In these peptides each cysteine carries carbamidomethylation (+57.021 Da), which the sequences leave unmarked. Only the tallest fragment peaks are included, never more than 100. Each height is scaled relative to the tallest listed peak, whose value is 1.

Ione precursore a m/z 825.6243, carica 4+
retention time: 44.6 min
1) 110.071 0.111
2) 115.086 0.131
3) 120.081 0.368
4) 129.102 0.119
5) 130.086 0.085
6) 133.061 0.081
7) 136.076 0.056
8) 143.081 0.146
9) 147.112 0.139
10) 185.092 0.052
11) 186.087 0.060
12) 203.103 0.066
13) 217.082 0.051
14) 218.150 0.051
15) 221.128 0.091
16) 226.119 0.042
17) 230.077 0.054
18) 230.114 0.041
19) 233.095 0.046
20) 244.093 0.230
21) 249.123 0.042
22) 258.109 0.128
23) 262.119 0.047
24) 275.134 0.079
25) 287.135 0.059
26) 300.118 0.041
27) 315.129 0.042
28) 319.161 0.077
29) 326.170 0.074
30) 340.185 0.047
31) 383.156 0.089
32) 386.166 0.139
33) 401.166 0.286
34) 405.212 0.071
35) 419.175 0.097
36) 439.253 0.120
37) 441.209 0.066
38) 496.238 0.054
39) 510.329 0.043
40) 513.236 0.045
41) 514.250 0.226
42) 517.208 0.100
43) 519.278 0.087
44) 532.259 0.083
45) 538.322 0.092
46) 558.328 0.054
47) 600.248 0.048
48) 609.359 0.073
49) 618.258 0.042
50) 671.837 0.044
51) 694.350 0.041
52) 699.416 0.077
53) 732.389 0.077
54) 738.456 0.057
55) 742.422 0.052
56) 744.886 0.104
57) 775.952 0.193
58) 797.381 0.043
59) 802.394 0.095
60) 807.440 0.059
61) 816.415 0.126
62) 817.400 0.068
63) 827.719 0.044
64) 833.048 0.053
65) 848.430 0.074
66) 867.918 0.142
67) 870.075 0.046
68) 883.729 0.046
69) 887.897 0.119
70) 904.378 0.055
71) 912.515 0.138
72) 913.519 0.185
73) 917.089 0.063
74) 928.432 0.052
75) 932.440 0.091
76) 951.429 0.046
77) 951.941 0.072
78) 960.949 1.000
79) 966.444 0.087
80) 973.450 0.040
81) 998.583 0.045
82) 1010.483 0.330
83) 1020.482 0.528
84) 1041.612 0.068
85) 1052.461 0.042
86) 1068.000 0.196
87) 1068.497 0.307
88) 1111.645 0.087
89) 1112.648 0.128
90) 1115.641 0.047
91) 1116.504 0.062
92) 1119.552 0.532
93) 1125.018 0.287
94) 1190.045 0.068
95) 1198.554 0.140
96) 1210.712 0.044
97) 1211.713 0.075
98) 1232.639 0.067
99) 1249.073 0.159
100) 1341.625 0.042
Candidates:
- AADQMTGQTFNDVGEMDEEDRKVNVTVGDK	near certain
Mods: none | Calculated monoisotopic mass: 3298.4718 Da | Precursor error: -1.1 ppm | Matched intensity: 54% | Observed mass: 3298.468 Da
Peak labels:
| m/z | ion |
|---|---|
| 115.086 | a2+ |
| 120.081 | imm. F |
| 129.102 | y1-H2O+ |
| 130.086 | y1-NH3+ |
| 143.081 | b2+ |
| 147.112 | y1+ |
| 186.087 | int(GQ) |
| 221.128 | int(TF-CO) |
| 230.077 | int(ND) |
| 230.114 | a3+ |
| 233.095 | int(MT) |
| 244.093 | int(DQ) |
| 249.123 | int(TF) |
| 258.109 | b3+ |
| 262.119 | int(FN) |
| 287.135 | int(TGQ) |
| 315.129 | int(ADQ) |
| 319.161 | y3+ |
| 386.166 | b4+ |
| 401.166 | int(DVGE) |
| 517.208 | b5+ |
| 519.278 | y5+ |
| 558.328 | y10++ |
| 600.248 | b6-H2O+ |
| 618.258 | b6+ |
| 732.389 | y7+ |
| 744.886 | y13++ |
| 802.394 | y14++ |
| 833.048 | y22+++ |
| 867.918 | y15++ |
| 904.378 | b9+ |
| 928.432 | y25+++ |
| 932.440 | y16++ |
| 951.941 | y17-H2O++ |
| 960.949 | y17++ |
| 1010.483 | y18++ |
| 1068.000 | y19++ |
| 1068.497 | y19++ isotope |
| 1115.641 | y10+ |
| 1116.504 | y20-NH3++ |
| 1125.018 | y20++ |
| 1190.045 | y21-NH3++ |
| 1198.554 | y21++ |
| 1249.073 | y22++ |
| 1341.625 | y24++ |
Likely interfering peptide: VPELVAKPELQNIAK, 2+, precursor 824.98. Ions: y2+ 218.150, b3+ 326.170, b4+ 439.253, b5+ 538.322, b6+ 609.359, y8+ 912.515, y10+ 1111.645, y11+ 1210.712

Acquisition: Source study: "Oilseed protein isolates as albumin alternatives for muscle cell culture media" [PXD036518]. Recorded for this sample: organism: Brassica napus; material: rapeseed protein isolate; extract: alkaline extraction, acid precipitation, soluble at pH 7.2, ultrafiltration 3 kDa. enzyme=trypsin. Instrument: Orbitrap Exploris 480 (fragmentation by HCD).